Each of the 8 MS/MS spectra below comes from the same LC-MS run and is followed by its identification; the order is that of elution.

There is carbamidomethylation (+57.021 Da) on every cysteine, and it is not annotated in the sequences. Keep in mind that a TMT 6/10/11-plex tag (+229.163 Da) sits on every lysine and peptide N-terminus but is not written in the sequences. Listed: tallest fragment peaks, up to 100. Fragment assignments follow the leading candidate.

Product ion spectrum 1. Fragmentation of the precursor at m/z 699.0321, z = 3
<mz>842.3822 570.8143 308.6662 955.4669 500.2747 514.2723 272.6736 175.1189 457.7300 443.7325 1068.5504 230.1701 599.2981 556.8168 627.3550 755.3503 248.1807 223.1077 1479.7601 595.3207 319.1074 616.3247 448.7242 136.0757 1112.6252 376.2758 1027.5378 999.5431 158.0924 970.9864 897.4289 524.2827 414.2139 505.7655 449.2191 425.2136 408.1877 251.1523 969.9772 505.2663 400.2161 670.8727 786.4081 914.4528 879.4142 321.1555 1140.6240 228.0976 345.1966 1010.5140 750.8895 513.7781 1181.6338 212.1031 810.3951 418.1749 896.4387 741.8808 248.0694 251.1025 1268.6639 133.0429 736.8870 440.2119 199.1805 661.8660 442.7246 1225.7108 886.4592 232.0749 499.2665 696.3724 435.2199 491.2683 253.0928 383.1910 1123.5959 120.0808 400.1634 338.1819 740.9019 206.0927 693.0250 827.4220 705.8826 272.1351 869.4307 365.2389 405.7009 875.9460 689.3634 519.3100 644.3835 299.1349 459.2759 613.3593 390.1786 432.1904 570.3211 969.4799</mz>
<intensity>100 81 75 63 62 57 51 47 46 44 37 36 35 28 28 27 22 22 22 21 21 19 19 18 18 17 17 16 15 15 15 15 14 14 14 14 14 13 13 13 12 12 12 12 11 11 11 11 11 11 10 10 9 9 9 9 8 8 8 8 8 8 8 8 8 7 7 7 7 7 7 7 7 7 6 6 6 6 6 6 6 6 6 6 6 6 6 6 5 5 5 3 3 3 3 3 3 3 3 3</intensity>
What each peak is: 175.1189 [y1] | 338.1819 [y2] | 425.2136 [y3] | 524.2827 [y4] | 595.3207 [y5] | 755.3503 [y6] | 842.3822 [y7] | 955.4669 [y8] | 1068.5504 [y9] | 1181.6338 [y10] | 1268.6639 [y11] | 1479.7601 [y13] | 875.9460 [y15++] | 345.1966 [b1] | 251.1523 [b2++] | 616.3247 [b3] | 308.6662 [b3++] | 827.4220 [b5] | 414.2139 [b5++] | 914.4528 [b6] | 457.7300 [b6++] | 1027.5378 [b7] | 514.2723 [b7++] | 1140.6240 [b8] | 570.8143 [b8++] | 627.3550 [b9++] | 670.8727 [b10++] | 750.8895 [b11++] | 786.4081 [b12++] | 158.0924 [y1-NH3] | 321.1555 [y2-NH3] | 408.1877 [y3-NH3] | 599.2981 [b3-NH3] | 810.3951 [b5-NH3] | 405.7009 [b5-NH3++] | 896.4387 [b6-H2O] | 897.4289 [b6-NH3] | 448.7242 [b6-H2O++] | 449.2191 [b6-NH3++] | 1010.5140 [b7-NH3] | 505.2663 [b7-H2O++] | 1123.5959 [b8-NH3] | 661.8660 [b10-H2O++] | 741.8808 [b11-H2O++] | 886.4592 [a6] | 999.5431 [a7] | 1112.6252 [a8] | 693.0250 [p-H2O+++] | 212.1031 [internal PN] | 223.1077 [internal SY-CO] | 232.0749 [internal CA] | 248.0694 [internal SC] | 251.1025 [internal SY] | 272.1351 [internal RD] | 299.1349 [internal PNS] | 319.1074 [internal SCA] | 418.1749 [internal SCAV] | 432.1904 [internal ISCA] | 133.0429 [immonium C(cam)] | 136.0757 [immonium Y] | 230.1701 [whole tag] | 505.7655 [b7-H2O++ 13C]
Ranked matches:
- DRDPNSLLISCAVSYR [99%]

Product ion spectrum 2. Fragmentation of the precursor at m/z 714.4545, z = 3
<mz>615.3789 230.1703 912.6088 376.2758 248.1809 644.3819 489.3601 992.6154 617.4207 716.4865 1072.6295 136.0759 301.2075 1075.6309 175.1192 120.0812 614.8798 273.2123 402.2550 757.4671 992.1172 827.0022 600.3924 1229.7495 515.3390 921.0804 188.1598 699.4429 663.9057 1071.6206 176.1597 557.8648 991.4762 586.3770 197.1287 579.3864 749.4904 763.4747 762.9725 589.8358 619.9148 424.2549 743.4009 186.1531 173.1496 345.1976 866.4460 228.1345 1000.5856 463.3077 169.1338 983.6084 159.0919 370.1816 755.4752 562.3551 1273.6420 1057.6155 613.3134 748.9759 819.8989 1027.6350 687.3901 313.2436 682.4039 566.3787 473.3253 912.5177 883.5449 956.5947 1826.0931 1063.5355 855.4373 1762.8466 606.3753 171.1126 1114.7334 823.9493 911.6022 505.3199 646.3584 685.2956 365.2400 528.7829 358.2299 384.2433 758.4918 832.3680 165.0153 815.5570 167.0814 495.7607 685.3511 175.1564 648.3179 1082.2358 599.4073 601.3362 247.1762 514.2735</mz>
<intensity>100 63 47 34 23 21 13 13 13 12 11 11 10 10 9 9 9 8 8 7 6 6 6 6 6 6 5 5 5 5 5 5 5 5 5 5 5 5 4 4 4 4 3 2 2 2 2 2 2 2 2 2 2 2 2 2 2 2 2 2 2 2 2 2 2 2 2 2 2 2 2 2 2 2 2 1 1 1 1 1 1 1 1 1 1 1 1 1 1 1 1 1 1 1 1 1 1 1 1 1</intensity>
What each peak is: 376.2758 [y1] | 489.3601 [y2] | 617.4207 [y3] | 716.4865 [y4] | 815.5570 [y5] | 912.6088 [y6] | 1027.6350 [y7] | 749.4904 [y9++] | 921.0804 [y12++] | 301.2075 [b1] | 402.2550 [b2] | 515.3390 [b3] | 644.3819 [b4] | 757.4671 [b5] | 1114.7334 [b6] | 557.8648 [b6++] | 1229.7495 [b7] | 615.3789 [b7++] | 663.9057 [b8++] | 762.9725 [b10++] | 827.0022 [b11++] | 883.5449 [b12++] | 599.4073 [y3-H2O] | 600.3924 [y3-NH3] | 505.3199 [y7-H2O++] | 384.2433 [b2-H2O] | 606.3753 [b7-H2O++] | 273.2123 [a1] | 169.1338 [internal PV-CO] | 197.1287 [internal PV] | 228.1345 [internal VQ] | 424.2549 [internal PVVQ] | 586.3770 [internal IKD] | 230.1703 [whole tag] | 763.4747 [b10++ 13C]
Ranked matches:
- ATLEIKDPVVQIK [99%]

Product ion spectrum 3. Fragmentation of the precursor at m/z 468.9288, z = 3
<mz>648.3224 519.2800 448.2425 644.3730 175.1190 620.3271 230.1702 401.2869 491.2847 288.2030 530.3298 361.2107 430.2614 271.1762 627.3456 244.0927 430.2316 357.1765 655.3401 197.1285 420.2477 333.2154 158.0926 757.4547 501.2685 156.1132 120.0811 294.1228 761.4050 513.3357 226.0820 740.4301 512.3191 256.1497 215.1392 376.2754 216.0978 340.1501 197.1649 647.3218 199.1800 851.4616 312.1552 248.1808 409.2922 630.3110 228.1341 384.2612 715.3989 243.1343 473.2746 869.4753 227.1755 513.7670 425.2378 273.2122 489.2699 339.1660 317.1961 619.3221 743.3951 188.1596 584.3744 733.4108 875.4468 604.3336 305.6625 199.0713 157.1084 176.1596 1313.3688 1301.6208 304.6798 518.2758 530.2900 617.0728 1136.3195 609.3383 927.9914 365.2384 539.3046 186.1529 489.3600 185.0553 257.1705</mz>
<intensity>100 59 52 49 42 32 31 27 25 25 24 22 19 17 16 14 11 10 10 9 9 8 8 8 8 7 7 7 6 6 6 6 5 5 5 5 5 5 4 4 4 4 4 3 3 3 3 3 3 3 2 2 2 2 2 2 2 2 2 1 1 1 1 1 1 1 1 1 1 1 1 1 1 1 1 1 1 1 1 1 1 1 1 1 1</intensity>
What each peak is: 175.1190 [y1] | 288.2030 [y2] | 401.2869 [y3] | 530.3298 [y4] | 644.3730 [y5] | 757.4547 [y6] | 361.2107 [b1] | 448.2425 [b2] | 519.2800 [b3] | 648.3224 [b4] | 761.4050 [b5] | 875.4468 [b6] | 157.1084 [y1-H2O] | 158.0926 [y1-NH3] | 271.1762 [y2-NH3] | 384.2612 [y3-NH3] | 512.3191 [y4-H2O] | 627.3456 [y5-NH3] | 740.4301 [y6-NH3] | 869.4753 [y7-NH3] | 430.2316 [b2-H2O] | 501.2685 [b3-H2O] | 630.3110 [b4-H2O] | 743.3951 [b5-H2O] | 333.2154 [a1] | 420.2477 [a2] | 491.2847 [a3] | 620.3271 [a4] | 733.4108 [a5] | 199.1800 [internal II-CO] | 215.1392 [internal EI-CO] | 216.0978 [internal NE-CO] | 226.0820 [internal NE-H2O] | 227.1755 [internal II] | 228.1341 [internal IN] | 243.1343 [internal EI] | 244.0927 [internal NE] | 339.1660 [internal EIN-H2O] | 357.1765 [internal EIN] | 230.1702 [whole tag]
Ranked matches:
- MSAEINEIIR [99%]

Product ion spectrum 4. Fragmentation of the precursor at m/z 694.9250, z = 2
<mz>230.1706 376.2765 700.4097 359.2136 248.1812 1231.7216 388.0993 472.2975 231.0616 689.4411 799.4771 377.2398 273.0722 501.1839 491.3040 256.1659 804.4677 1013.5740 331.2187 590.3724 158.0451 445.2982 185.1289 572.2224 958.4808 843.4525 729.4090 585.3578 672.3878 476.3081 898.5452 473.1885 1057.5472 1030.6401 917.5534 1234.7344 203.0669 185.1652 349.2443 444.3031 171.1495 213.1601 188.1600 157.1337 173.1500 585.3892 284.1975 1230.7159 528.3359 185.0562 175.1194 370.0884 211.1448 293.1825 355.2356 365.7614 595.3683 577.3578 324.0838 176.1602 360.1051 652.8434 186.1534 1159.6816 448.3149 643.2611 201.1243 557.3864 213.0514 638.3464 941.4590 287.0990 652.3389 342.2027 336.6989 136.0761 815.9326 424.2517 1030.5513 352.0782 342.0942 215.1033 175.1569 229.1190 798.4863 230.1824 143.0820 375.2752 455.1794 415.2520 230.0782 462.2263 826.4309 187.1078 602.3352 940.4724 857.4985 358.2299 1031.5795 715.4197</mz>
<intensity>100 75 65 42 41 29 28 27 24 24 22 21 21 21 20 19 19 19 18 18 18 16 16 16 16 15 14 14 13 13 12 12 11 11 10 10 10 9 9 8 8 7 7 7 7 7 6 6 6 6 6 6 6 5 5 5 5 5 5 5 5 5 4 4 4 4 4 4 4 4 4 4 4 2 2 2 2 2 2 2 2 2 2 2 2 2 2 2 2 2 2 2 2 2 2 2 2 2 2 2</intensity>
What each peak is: 376.2765 [y1] | 491.3040 [y2] | 590.3724 [y3] | 689.4411 [y4] | 804.4677 [y5] | 917.5534 [y6] | 1030.6401 [y7] | 359.2136 [b1] | 472.2975 [b2] | 700.4097 [b4] | 799.4771 [b5] | 898.5452 [b6] | 1013.5740 [b7] | 331.2187 [a1] | 444.3031 [a2] | 557.3864 [a3] | 342.2027 [internal LLD] | 230.1706 [whole tag]
Ranked matches:
- ELLDVVDK [99%]

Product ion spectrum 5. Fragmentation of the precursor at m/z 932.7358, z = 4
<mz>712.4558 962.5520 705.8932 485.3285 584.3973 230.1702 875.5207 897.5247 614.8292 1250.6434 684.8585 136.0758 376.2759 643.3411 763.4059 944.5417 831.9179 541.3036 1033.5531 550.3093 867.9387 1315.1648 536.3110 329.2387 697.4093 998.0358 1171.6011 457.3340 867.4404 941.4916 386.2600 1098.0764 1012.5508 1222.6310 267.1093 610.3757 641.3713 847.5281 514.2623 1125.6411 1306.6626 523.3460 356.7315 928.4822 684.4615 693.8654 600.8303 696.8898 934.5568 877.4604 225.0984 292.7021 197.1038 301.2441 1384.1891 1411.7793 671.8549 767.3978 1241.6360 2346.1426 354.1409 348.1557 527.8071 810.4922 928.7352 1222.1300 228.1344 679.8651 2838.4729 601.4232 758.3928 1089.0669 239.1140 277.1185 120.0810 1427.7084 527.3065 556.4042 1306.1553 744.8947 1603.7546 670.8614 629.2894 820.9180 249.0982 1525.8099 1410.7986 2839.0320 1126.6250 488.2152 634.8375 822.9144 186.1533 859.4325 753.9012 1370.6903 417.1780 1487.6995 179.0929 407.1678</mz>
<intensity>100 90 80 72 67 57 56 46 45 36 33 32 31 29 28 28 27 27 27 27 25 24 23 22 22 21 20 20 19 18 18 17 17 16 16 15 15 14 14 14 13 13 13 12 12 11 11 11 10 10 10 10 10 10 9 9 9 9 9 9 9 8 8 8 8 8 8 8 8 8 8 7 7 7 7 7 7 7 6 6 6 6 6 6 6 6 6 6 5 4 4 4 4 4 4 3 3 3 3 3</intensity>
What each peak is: 376.2759 [y1] | 523.3460 [y2] | 610.3757 [y3] | 697.4093 [y4] | 810.4922 [y5] | 897.5247 [y6] | 1012.5508 [y7] | 1125.6411 [y8] | 641.3713 [y9++] | 705.8932 [y10++] | 1525.8099 [y11] | 763.4059 [y11++] | 820.9180 [y12++] | 877.4604 [y13++] | 941.4916 [y14++] | 998.0358 [y15++] | 1033.5531 [y16++] | 1098.0764 [y17++] | 1171.6011 [y18++] | 1222.1300 [y19++] | 1250.6434 [y20++] | 1315.1648 [y21++] | 329.2387 [b1] | 386.2600 [b2] | 485.3285 [b3] | 584.3973 [b4] | 712.4558 [b5] | 875.5207 [b6] | 962.5520 [b7] | 550.3093 [b8++] | 614.8292 [b9++] | 643.3411 [b10++] | 693.8654 [b11++] | 767.3978 [b12++] | 831.9179 [b13++] | 867.4404 [b14++] | 696.8898 [y10-H2O++] | 1089.0669 [y17-H2O++] | 1241.6360 [y20-H2O++] | 1306.1553 [y21-H2O++] | 1306.6626 [y21-NH3++] | 944.5417 [b7-H2O] | 541.3036 [b8-H2O++] | 684.8585 [b11-H2O++] | 758.3928 [b12-H2O++] | 822.9144 [b13-H2O++] | 301.2441 [a1] | 457.3340 [a3] | 556.4042 [a4] | 684.4615 [a5] | 847.5281 [a6] | 934.5568 [a7] | 928.4822 [p-NH3++++] | 197.1038 [internal SH-CO] | 225.0984 [internal SH] | 228.1344 [internal VQ] | 239.1140 [internal HE-CO] | 249.0982 [internal HE-H2O] | 267.1093 [internal HE] | 277.1185 [internal FE] | 348.1557 [internal FEA] | 354.1409 [internal SHE] | 514.2623 [internal DERI] | 120.0810 [immonium F] | 136.0758 [immonium Y] | 230.1702 [whole tag] | 867.9387 [b14++ 13C] | 928.7352 [p-NH3++++ 13C] | 1222.6310 [y19++ 13C]
Ranked matches:
- VGVVQYSHEGTFEAIQLDDERIDSLSSFK [99%]

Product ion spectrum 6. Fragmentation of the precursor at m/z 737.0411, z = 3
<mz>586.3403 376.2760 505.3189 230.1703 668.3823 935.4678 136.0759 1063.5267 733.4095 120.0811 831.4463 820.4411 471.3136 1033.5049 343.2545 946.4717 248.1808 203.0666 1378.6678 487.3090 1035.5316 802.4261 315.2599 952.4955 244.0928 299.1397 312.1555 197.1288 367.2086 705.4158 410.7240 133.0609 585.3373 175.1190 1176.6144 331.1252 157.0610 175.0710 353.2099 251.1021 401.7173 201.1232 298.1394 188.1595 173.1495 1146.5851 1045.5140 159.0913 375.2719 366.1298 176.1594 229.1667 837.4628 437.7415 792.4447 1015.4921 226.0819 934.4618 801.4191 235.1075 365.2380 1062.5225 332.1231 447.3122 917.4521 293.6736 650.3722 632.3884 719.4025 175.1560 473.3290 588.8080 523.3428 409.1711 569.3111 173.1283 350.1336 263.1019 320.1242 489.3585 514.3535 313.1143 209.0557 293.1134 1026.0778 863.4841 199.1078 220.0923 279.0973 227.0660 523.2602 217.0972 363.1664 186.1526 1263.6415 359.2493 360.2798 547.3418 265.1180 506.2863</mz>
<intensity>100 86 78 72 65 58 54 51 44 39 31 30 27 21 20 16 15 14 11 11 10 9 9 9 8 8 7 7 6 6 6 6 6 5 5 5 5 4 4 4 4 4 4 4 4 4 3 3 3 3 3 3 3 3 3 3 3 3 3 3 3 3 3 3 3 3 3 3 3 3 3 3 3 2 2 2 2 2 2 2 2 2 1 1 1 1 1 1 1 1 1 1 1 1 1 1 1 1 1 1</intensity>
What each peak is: 376.2760 [y1] | 505.3189 [y2] | 668.3823 [y3] | 831.4463 [y4] | 946.4717 [y5] | 1033.5049 [y6] | 1146.5851 [y7] | 343.2545 [b1] | 471.3136 [b2] | 586.3403 [b3] | 733.4095 [b4] | 820.4411 [b5] | 935.4678 [b6] | 1063.5267 [b7] | 1176.6144 [b8] | 1263.6415 [b9] | 1378.6678 [b10] | 359.2493 [y1-NH3] | 487.3090 [y2-H2O] | 650.3722 [y3-H2O] | 1015.4921 [y6-H2O] | 569.3111 [b3-NH3] | 802.4261 [b5-H2O] | 917.4521 [b6-H2O] | 1045.5140 [b7-H2O] | 315.2599 [a1] | 705.4158 [a4] | 792.4447 [a5] | 1035.5316 [a7] | 173.1283 [internal LS-CO] | 175.0710 [internal SD-CO] | 201.1232 [internal LS] | 203.0666 [internal SD] | 217.0972 [internal FS-H2O] | 235.1075 [internal FS] | 244.0928 [internal QD] | 251.1021 [internal DY-CO] | 263.1019 [internal DF] | 265.1180 [internal YE-CO] | 279.0973 [internal DY] | 293.1134 [internal YE] | 313.1143 [internal SDQ-H2O] | 331.1252 [internal SDQ] | 332.1231 [internal DFS-H2O] | 350.1336 [internal DFS] | 366.1298 [internal SDY] | 120.0811 [immonium F] | 136.0759 [immonium Y] | 230.1703 [whole tag]
Ranked matches:
- LQDFSDQLSDYYEK [99%]

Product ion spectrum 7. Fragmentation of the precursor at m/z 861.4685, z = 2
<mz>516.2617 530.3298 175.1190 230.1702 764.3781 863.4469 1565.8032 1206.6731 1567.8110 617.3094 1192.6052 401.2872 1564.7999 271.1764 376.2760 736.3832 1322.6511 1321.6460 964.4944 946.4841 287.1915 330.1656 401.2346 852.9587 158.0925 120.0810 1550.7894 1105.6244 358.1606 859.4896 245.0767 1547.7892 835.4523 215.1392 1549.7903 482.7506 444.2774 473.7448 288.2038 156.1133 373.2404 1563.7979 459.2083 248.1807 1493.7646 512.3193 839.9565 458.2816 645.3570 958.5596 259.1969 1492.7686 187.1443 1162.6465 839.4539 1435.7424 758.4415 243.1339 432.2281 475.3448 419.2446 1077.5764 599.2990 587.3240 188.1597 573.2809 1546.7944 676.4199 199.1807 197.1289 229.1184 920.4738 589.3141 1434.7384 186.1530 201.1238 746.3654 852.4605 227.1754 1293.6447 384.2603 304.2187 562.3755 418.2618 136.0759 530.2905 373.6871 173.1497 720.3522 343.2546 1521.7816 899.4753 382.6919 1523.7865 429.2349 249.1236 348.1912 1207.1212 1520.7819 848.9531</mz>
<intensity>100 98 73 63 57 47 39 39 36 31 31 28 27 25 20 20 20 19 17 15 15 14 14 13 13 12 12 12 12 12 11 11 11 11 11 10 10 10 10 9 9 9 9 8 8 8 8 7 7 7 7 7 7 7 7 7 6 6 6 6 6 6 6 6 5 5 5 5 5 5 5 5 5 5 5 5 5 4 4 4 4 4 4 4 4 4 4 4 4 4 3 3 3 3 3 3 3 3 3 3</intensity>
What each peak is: 175.1190 [y1] | 288.2038 [y2] | 401.2872 [y3] | 530.3298 [y4] | 645.3570 [y5] | 758.4415 [y6] | 859.4896 [y7] | 958.5596 [y8] | 1105.6244 [y9] | 1206.6731 [y10] | 1435.7424 [y12] | 287.1915 [b1] | 401.2346 [b2] | 516.2617 [b3] | 617.3094 [b4] | 764.3781 [b5] | 863.4469 [b6] | 964.4944 [b7] | 1077.5764 [b8] | 1192.6052 [b9] | 1321.6460 [b10] | 1434.7384 [b11] | 158.0925 [y1-NH3] | 271.1764 [y2-NH3] | 384.2603 [y3-NH3] | 512.3193 [y4-H2O] | 599.2990 [b4-H2O] | 746.3654 [b5-H2O] | 946.4841 [b7-H2O] | 259.1969 [a1] | 373.2404 [a2] | 589.3141 [a4] | 736.3832 [a5] | 835.4523 [a6] | 1293.6447 [a10] | 852.4605 [p-H2O++] | 852.9587 [p-NH3++] | 187.1443 [internal TL-CO] | 197.1289 [internal TL-H2O] | 199.1807 [internal IL-CO] | 201.1238 [internal VT] | 215.1392 [internal TL] | 227.1754 [internal IL] | 229.1184 [internal LD] | 243.1339 [internal EI] | 245.0767 [internal DE] | 249.1236 [internal TF] | 330.1656 [internal TLD] | 348.1912 [internal TFV] | 358.1606 [internal LDE] | 429.2349 [internal VTLD] | 459.2083 [internal TLDE] | 120.0810 [immonium F] | 230.1702 [whole tag] | 1322.6511 [b10 13C]
Ranked matches:
- GNDTFVTLDEILR [99%]

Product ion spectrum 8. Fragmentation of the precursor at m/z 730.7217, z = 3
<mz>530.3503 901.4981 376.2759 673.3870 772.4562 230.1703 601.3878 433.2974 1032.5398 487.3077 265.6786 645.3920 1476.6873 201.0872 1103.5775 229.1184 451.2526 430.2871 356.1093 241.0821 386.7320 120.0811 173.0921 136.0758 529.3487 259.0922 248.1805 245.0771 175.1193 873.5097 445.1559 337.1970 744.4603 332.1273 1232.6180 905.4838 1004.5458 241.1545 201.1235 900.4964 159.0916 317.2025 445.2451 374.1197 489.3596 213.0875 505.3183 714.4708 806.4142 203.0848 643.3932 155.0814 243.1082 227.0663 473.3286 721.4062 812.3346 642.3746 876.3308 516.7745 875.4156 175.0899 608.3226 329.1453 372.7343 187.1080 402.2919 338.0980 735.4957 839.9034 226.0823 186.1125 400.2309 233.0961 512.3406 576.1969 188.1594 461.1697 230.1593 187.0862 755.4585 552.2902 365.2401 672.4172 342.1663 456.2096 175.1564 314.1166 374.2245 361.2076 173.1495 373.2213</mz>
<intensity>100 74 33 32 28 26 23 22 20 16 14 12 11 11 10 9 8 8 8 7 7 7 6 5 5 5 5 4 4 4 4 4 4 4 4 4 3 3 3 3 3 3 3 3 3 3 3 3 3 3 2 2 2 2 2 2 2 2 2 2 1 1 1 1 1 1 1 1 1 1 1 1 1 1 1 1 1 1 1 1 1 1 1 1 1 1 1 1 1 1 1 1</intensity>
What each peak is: 376.2759 [y1] | 433.2974 [y2] | 530.3503 [y3] | 265.6786 [y3++] | 601.3878 [y4] | 714.4708 [y5] | 317.2025 [b1] | 430.2871 [b2] | 487.3077 [b3] | 673.3870 [b4] | 772.4562 [b5] | 901.4981 [b6] | 1032.5398 [b7] | 1103.5775 [b8] | 1232.6180 [b9] | 1476.6873 [b11] | 512.3406 [y3-H2O] | 402.2919 [a2] | 645.3920 [a4] | 744.4603 [a5] | 873.5097 [a6] | 1004.5458 [a7] | 155.0814 [internal PG] | 173.0921 [internal AE-CO] | 175.0899 [internal MA-CO] | 201.0872 [internal AE] | 201.1235 [internal VE-CO] | 203.0848 [internal MA] | 227.0663 [internal ED-H2O] | 229.1184 [internal VE] | 241.0821 [internal EE-H2O] | 245.0771 [internal ED] | 259.0922 [internal EE] | 314.1166 [internal EMA-H2O] | 332.1273 [internal EMA] | 356.1093 [internal EED-H2O] | 374.1197 [internal EED] | 445.1559 [internal AEED] | 461.1697 [internal EMAE] | 159.0916 [immonium W] | 230.1703 [whole tag]
Ranked matches:
- SLGWVEMAEEDLAPGK [99%]

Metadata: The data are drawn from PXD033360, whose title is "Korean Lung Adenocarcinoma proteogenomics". The sample was prepared from Homo sapiens. Sample details: material: lung tissue; clinical group: never-smoker lung adenocarcinoma without EGFR or ALK alteration; extract: tryptic peptides, high-pH reversed-phase fraction, global proteome; fraction: 12. enzyme=trypsin. These are HCD spectra acquired on Q Exactive.